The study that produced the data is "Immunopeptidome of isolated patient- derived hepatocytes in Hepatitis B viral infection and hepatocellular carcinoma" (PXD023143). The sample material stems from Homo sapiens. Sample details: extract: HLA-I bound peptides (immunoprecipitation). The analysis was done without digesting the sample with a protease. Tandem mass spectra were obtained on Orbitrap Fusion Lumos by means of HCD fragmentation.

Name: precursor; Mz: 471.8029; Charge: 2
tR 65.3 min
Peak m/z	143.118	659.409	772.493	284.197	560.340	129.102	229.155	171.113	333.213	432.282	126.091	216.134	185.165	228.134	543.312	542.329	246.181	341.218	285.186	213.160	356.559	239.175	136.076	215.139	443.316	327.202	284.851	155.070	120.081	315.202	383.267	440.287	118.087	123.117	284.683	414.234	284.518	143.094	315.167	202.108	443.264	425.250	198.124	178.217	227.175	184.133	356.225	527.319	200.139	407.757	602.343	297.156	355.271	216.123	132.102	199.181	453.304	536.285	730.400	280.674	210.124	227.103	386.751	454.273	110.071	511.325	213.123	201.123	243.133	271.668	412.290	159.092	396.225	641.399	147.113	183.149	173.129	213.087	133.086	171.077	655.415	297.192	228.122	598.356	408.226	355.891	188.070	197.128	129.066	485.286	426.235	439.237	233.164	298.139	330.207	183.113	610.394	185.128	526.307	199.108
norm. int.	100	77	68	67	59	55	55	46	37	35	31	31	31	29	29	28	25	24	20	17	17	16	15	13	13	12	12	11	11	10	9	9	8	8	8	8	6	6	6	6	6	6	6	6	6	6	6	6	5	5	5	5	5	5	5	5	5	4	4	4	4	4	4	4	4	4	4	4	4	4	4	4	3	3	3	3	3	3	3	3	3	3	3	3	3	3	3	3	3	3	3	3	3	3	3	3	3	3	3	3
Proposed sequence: GLLVQVSKV
Probability correct: 99%
Elemental formula: C43H79N11O12
Share of listed intensity explained: 68%
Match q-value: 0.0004
Protein's organism: Homo sapiens
Residues the ladder does not order: G1-L2
Fragment ions: y1 at 118.087, y2 at 246.181, y3 at 333.213, y4 at 432.282, y5 at 560.340, y5^2 at 280.674, y6 at 659.409, y6^2 at 330.207, y7 at 772.493, y7^2 at 386.751, b2 at 171.113, b3 at 284.197, b4 at 383.267, b5 at 511.325, b6 at 610.394, y2-NH3 at 229.155, y3-H2O at 315.202, y5-H2O at 542.329, y5-NH3 at 543.312, y5-H2O^2 at 271.668, y6-H2O at 641.399, a2 at 143.118, a4 at 355.271, LV-CO internal at 185.165, SK-H2O internal at 198.124, LL-CO internal at 199.181, VQ-CO internal at 200.139, LV internal at 213.160, SK internal at 216.134, LL internal at 227.175, VQ internal at 228.134, QVS-H2O internal at 297.156, QVS internal at 315.167, VQV internal at 327.202, LVQ internal at 341.218, VQVS internal at 414.234, LVQV internal at 440.287, QVSK internal at 443.264